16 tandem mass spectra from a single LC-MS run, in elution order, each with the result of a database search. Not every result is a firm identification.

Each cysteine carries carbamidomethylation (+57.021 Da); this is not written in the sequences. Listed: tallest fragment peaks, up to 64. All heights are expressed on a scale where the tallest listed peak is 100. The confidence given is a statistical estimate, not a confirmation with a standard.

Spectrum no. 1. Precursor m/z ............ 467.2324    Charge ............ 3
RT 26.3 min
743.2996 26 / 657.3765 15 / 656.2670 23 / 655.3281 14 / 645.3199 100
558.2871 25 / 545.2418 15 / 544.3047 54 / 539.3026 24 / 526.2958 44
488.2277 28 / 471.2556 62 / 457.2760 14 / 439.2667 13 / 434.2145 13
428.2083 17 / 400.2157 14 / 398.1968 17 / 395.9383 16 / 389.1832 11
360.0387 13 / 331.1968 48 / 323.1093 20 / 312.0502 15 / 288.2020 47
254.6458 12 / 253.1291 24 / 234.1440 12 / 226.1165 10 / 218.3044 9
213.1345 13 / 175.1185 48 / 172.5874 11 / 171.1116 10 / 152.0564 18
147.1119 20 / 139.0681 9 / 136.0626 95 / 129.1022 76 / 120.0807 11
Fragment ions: 147.1119 is y1, 234.1440 is y2, 331.1968 is y3, 656.2670 is y6, 743.2996 is y7, 457.2760 is b4, 544.3047 is b5, 129.1022 is y1-H2O, 400.2157 is y4-H3PO4, 471.2556 is y5-H3PO4, 558.2871 is y6-H3PO4, 645.3199 is y7-H3PO4, 439.2667 is b4-H2O, 526.2958 is b5-H2O
Matches:
- KIQSSLSSAS[Phospho]PSK (almost certain, 98%)
Modified residues: phosphorylation on S10 | Formula: C55H99N16O24P | Calculated monoisotopic mass: 1398.6756 Da | Bond coverage: 7 of 12

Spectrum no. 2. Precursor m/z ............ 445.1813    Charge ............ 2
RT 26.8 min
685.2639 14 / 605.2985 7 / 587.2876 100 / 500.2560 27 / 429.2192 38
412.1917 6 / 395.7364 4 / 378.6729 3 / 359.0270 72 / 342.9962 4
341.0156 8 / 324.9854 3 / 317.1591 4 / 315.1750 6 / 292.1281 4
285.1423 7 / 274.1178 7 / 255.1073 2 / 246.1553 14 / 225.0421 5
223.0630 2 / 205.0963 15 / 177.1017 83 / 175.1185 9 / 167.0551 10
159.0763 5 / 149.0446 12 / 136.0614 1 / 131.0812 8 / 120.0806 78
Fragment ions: 175.1185 is y1, 246.1553 is y2, 685.2639 is y6, 205.0963 is b2, 292.1281 is b3, 315.1750 is y3-H3PO4, 429.2192 is y4-H3PO4, 500.2560 is y5-H3PO4, 587.2876 is y6-H3PO4, 274.1178 is b3-H2O, 177.1017 is a2, 131.0812 is int(SA-CO), 159.0763 is int(SA), 120.0806 is Imm-F
Matches:
- GFSANS[Phospho]AR (almost certain, 99%)
Modified residues: phosphorylation on S6 | Formula: C33H53N12O15P | Calculated monoisotopic mass: 888.3491 Da | Bond coverage: 4 of 7

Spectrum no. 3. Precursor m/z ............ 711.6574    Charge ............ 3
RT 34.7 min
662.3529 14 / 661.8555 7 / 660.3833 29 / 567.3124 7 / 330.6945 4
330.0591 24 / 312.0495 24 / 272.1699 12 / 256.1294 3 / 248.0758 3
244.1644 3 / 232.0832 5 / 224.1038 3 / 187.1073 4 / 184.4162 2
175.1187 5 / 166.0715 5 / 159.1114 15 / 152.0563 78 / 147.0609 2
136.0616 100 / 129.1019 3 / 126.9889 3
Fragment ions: 175.1187 is y1, 272.1699 is y2, 660.3833 is y6, 330.6945 is y6^2+, 567.3124 is y11^2+, 187.1073 is b2, 256.1294 is b3-H2O, 159.1114 is a2
Matches:
- SVSASSGPCS[Phospho]PAAPHPPPPPR (about even, 55%)
- SVSASS[Phospho]GPCSPAAPHPPPPPR (less likely, 15%)
- SVS[Phospho]ASSGPCSPAAPHPPPPPR (less likely, 10%)
- SVSAS[Phospho]SGPCSPAAPHPPPPPR (less likely, 10%)

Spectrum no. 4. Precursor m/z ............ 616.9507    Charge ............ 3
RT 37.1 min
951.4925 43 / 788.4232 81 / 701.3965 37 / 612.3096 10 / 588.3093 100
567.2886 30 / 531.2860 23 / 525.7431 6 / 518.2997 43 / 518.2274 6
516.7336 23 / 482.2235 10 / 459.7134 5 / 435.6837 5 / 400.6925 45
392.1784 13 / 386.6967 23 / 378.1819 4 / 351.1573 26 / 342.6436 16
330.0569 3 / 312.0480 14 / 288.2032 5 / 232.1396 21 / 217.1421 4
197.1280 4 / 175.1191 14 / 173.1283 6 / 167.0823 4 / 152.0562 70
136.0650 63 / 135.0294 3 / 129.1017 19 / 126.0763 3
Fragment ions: 175.1191 is y1, 232.1396 is y2, 531.2860 is y5, 588.3093 is y6, 701.3965 is y7, 788.4232 is y8, 951.4925 is y9, 351.1573 is b6-H3PO4^2+, 400.6925 is b7-H3PO4^2+, 482.2235 is b8-H3PO4^2+, 525.7431 is b9-H3PO4^2+
Matches:
- HKS[Phospho]HDNVYSLGGLEGR (almost certain, 99%)
Modified residues: phosphorylation on S3 | Formula: C75H118N25O28P | Calculated monoisotopic mass: 1847.8316 Da | Bond coverage: 7 of 15

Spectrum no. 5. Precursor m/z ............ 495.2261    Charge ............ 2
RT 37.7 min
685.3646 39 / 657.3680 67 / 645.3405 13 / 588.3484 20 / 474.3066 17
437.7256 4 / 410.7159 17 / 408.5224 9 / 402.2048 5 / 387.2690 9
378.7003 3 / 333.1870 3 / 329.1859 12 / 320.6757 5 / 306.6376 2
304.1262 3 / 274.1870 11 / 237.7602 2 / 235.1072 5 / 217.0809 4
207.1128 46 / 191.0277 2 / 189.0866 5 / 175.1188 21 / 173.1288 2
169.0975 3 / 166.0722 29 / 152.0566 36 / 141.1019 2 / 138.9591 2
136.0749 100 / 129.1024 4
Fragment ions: 175.1188 is y1, 274.1870 is y2, 387.2690 is y3, 474.3066 is y4, 588.3484 is y5, 235.1072 is b2, 657.3680 is y6-H3PO4, 329.1859 is y6-H3PO4^2+, 410.7159 is y7-H3PO4^2+, 304.1262 is b3-H3PO4, 207.1128 is a2, 136.0749 is Imm-Y
Matches:
- AYS[Phospho]NSIVR (almost certain, 99%)
Modified residues: phosphorylation on S3 | Formula: C39H65N12O16P | Calculated monoisotopic mass: 988.4379 Da | Bond coverage: 6 of 7

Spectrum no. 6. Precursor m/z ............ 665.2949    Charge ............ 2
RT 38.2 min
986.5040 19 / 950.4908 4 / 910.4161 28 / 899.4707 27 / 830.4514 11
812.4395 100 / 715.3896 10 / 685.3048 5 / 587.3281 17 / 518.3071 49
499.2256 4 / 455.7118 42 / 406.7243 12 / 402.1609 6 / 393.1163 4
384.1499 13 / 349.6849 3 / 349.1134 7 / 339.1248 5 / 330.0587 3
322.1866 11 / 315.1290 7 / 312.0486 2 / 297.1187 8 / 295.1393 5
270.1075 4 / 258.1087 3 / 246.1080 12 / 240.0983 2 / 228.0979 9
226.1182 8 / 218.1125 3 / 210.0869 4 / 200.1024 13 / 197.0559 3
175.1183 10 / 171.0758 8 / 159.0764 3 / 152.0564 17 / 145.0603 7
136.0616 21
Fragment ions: 175.1183 is y1, 322.1866 is y2, 518.3071 is y4, 685.3048 is y5, 910.4161 is y7, 455.7118 is y7^2+, 499.2256 is y8^2+, 145.0603 is b2, 246.1080 is b3, 587.3281 is y5-H3PO4, 715.3896 is y6-H3PO4, 812.4395 is y7-H3PO4, 406.7243 is y7-H3PO4^2+, 899.4707 is y8-H3PO4, 986.5040 is y9-H3PO4, 228.0979 is b3-H2O, 315.1290 is b4-H2O, 402.1609 is b5-H2O, 218.1125 is a3, 159.0764 is int(GT), 226.1182 is int(PQ), 393.1163 is int(PQS[Phospho])
Matches:
- SGTSSPQS[Phospho]PVFR (almost certain, 99%)
Modified residues: phosphorylation on S8 | Formula: C53H85N16O22P | Calculated monoisotopic mass: 1328.5762 Da | Bond coverage: 8 of 11

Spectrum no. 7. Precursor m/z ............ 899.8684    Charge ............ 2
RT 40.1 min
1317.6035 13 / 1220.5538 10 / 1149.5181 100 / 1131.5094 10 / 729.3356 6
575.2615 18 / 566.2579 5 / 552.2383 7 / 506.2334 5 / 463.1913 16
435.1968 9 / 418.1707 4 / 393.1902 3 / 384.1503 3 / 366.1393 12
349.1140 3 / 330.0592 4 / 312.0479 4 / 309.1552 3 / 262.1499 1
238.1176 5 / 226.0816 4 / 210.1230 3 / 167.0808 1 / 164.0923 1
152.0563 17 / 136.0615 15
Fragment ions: 262.1499 is y2, 393.1902 is y3, 1149.5181 is y11, 575.2615 is y11^2+, 1220.5538 is y12, 1317.6035 is y13, 1131.5094 is y11-H2O, 566.2579 is y11-H2O^2+, 729.3356 is y15-H3PO4^2+, 226.0816 is b2-H2O, 384.1503 is b4-H3PO4, 552.2383 is b6-H3PO4
Matches:
- ENAS[Phospho]PAPGTTAEEAMSR (highly likely, 90%)
Modified residues: phosphorylation on S4 | Formula: C68H112N21O32PS | Calculated monoisotopic mass: 1797.7241 Da | Bond coverage: 5 of 16

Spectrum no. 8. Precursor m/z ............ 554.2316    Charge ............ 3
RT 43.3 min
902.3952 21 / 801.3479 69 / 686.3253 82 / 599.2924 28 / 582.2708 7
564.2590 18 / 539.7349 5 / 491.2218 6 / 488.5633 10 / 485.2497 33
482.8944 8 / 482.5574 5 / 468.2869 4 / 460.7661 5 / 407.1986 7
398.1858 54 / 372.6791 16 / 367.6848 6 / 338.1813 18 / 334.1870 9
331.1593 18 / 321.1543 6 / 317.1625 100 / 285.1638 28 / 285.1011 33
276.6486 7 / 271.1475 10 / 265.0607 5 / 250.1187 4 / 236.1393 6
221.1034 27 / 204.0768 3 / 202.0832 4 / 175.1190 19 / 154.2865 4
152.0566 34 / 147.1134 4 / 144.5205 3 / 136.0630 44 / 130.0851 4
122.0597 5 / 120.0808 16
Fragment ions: 175.1190 is y1, 338.1813 is y2, 485.2497 is y3, 599.2924 is y4, 686.3253 is y5, 801.3479 is y6, 902.3952 is y7, 285.1011 is b2, 398.1858 is b3, 321.1543 is y2-NH3, 582.2708 is y4-NH3, 491.2218 is y8-H2O^2+, 221.1034 is b2-CH4SO, 334.1870 is b3-CH4SO, 564.2590 is b5-H3PO4, 331.1593 is b6-H3PO4^2+, 539.7349 is b10-H3PO4^2+, 202.0832 is int(SN), 120.0808 is Imm-F
Matches:
- M[Oxidation]HLPS[Phospho]PTDSNFYR (highly likely, 95%)
Modified residues: oxidation on M1 and phosphorylation on S5 | Formula: C69H102N19O25PS | Calculated monoisotopic mass: 1659.6753 Da | Bond coverage: 9 of 12

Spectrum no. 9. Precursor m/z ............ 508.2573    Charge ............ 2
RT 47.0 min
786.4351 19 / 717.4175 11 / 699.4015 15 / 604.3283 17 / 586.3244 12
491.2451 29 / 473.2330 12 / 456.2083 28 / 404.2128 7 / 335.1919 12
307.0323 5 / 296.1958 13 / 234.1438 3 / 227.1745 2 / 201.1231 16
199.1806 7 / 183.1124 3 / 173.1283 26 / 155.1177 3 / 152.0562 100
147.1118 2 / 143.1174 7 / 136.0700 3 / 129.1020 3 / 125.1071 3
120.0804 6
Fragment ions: 147.1118 is y1, 234.1438 is y2, 335.1919 is y3, 201.1231 is b2, 129.1020 is y1-H2O, 404.2128 is y4-H3PO4, 491.2451 is y5-H3PO4, 604.3283 is y6-H3PO4, 717.4175 is y7-H3PO4, 183.1124 is b2-H2O, 296.1958 is b3-H2O, 173.1283 is a2
Matches:
- LSLLSS[Phospho]TSK (highly likely, 85%)
- LSLLS[Phospho]STSK (less likely, 15%)
Modified residues: phosphorylation on S6 | Formula: C40H75N10O18P | Calculated monoisotopic mass: 1014.4998 Da | Bond coverage: 4 of 8

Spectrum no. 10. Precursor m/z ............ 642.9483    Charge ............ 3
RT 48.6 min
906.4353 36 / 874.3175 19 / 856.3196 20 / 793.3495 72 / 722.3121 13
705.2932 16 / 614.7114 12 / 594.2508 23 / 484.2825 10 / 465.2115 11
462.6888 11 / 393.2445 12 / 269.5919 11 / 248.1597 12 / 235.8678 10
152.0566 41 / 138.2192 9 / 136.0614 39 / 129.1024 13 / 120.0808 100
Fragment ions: 248.1597 is y2, 465.2115 is y4, 594.2508 is y5, 722.3121 is y6, 793.3495 is y7, 906.4353 is y8, 129.1024 is y1-H2O, 856.3196 is b7-H2O, 120.0808 is Imm-F
Matches:
- KTS[Phospho]DFNTFLAQEGCTK (about even, 50%)
- KT[Phospho]SDFNTFLAQEGCTK (about even, 40%)

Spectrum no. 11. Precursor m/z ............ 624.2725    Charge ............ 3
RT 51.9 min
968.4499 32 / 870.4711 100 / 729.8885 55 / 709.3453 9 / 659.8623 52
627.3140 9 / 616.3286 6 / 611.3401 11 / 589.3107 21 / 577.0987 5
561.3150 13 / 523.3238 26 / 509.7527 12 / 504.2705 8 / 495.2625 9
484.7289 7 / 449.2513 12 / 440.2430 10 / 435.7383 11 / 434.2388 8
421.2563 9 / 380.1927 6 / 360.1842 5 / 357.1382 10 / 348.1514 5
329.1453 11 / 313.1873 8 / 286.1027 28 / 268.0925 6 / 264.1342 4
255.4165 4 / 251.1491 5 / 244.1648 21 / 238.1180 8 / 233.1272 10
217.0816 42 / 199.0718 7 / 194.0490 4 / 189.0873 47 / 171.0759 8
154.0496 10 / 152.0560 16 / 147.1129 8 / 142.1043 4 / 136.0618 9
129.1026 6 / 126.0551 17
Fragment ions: 147.1129 is y1, 244.1648 is y2, 968.4499 is y8, 484.7289 is y8^2+, 217.0816 is b2, 129.1026 is y1-H2O, 313.1873 is y3-H3PO4, 523.3238 is y5-H3PO4, 870.4711 is y8-H3PO4, 435.7383 is y8-H3PO4^2+, 504.2705 is y9-H3PO4^2+, 611.3401 is y11-H3PO4^2+, 659.8623 is y12-H3PO4^2+, 199.0718 is b2-H2O, 286.1027 is b3-H3PO4, 357.1382 is b4-H3PO4, 189.0873 is a2, 251.1491 is int(LH), 449.2513 is int(PTLH)
Matches:
- SES[Phospho]APTLHPYSPLS[Phospho]PK (more likely than not, 75%)
- S[Phospho]ESAPTLHPYSPLS[Phospho]PK (less likely, 15%)
- SES[Phospho]APTLHPYS[Phospho]PLSPK (less likely, 5%)

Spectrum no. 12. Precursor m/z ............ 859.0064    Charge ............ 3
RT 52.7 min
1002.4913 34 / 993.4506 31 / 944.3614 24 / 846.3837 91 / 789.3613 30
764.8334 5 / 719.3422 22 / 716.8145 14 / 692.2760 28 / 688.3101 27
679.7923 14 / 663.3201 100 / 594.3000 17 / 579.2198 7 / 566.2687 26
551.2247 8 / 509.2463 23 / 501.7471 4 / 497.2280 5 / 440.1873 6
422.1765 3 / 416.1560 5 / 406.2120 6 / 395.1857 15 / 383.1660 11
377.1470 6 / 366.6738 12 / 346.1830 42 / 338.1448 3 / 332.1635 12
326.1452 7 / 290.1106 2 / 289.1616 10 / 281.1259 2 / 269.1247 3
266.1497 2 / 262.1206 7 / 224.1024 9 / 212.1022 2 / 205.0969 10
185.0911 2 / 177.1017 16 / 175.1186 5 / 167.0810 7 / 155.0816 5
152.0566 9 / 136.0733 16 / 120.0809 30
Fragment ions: 175.1186 is y1, 289.1616 is y3, 346.1830 is y4, 509.2463 is y5, 566.2687 is y6, 663.3201 is y7, 332.1635 is y7^2+, 944.3614 is y10, 205.0969 is b2, 262.1206 is b3, 377.1470 is b4, 366.6738 is y8-H3PO4^2+, 789.3613 is y9-H3PO4, 395.1857 is y9-H3PO4^2+, 846.3837 is y10-H3PO4, 993.4506 is y11-H3PO4, 497.2280 is y11-H3PO4^2+, 688.3101 is y16-H3PO4^2+, 716.8145 is y17-H3PO4^2+, 416.1560 is b5-H2O, 579.2198 is b6-H2O, 177.1017 is a2, 155.0816 is int(GP), 212.1022 is int(GGP), 269.1247 is int(GGGP), 383.1660 is int(PGGGN), 120.0809 is Imm-F, 136.0733 is Imm-Y
Matches:
- GFGDGYNGYGGGPGGGNFGGS[Phospho]PGYGGGR (almost certain, 99%)
Modified residues: phosphorylation on S21 | Formula: C108H144N33O40P | Calculated monoisotopic mass: 2573.9986 Da | Bond coverage: 10 of 27

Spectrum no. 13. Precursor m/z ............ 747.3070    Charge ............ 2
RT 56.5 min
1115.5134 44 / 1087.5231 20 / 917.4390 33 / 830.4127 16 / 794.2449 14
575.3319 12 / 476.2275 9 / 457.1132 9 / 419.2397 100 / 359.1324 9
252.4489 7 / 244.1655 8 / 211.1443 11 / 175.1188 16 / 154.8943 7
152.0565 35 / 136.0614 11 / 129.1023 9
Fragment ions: 175.1188 is y1, 419.2397 is y3, 575.3319 is y5, 211.1443 is b2, 830.4127 is y8-H3PO4, 917.4390 is y9-H3PO4
Matches:
- LPS[Phospho]TSGS[Phospho]EGVPFR (more likely than not, 70%)
- LPST[Phospho]SGS[Phospho]EGVPFR (less likely, 20%)

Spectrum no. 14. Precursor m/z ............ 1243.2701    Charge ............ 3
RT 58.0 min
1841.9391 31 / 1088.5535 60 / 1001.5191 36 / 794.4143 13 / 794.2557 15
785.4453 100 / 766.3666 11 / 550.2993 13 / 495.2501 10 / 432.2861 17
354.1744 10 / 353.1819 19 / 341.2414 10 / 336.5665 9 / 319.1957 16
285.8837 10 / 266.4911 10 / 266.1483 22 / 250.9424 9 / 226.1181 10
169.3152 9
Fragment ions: 319.1957 is y3, 785.4453 is y7, 1001.5191 is y9, 1088.5535 is y10, 1841.9391 is y17, 226.1181 is int(PQ), 266.1483 is int(PPA), 353.1819 is int(SPPA), 354.1744 is int(PQQ), 495.2501 is int(PPASAA)
Matches:
- LVSPPASAAASSPSSSPS[Phospho]PQPVSELDLSSEPQQLTAK (less likely, 15%)
- LVSPPASAAASSPSSS[Phospho]PSPQPVSELDLSSEPQQLTAK (less likely, 15%)
- LVSPPASAAASS[Phospho]PSSSPSPQPVSELDLSSEPQQLTAK (less likely, 10%)
- LVS[Phospho]PPASAAASSPSSSPSPQPVSELDLSSEPQQLTAK (less likely, 5%)

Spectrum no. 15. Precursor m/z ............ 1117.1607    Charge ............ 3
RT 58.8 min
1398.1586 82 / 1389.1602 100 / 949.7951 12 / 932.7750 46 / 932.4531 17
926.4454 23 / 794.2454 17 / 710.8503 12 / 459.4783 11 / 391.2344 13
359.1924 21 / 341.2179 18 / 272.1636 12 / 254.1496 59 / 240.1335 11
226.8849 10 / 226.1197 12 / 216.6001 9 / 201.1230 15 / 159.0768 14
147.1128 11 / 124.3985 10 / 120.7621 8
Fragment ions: none
Matches: not identified

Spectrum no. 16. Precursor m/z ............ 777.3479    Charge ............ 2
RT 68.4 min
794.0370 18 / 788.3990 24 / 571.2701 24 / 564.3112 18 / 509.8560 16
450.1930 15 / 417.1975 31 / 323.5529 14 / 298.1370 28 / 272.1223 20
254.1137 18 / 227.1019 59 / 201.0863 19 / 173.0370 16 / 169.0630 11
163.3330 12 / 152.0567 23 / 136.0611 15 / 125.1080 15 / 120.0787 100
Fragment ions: 417.1975 is y4, 571.2701 is y6, 201.0863 is b2, 272.1223 is b3, 254.1137 is b3-H2O, 227.1019 is int(PE), 298.1370 is int(PEA), 120.0787 is Imm-F
Matches:
- EAAFGGGLLS[Phospho]PGPEAT (highly likely, 90%)
Modified residues: phosphorylation on S10 | Formula: C65H101N16O26P | Calculated monoisotopic mass: 1552.6811 Da | Bond coverage: 4 of 15

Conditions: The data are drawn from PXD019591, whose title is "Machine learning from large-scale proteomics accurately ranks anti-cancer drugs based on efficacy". The sample was prepared from Homo sapiens. Conditions of this sample: material: cancer cell line. The digesting enzyme was trypsin. The instrument was Q Exactive Plus.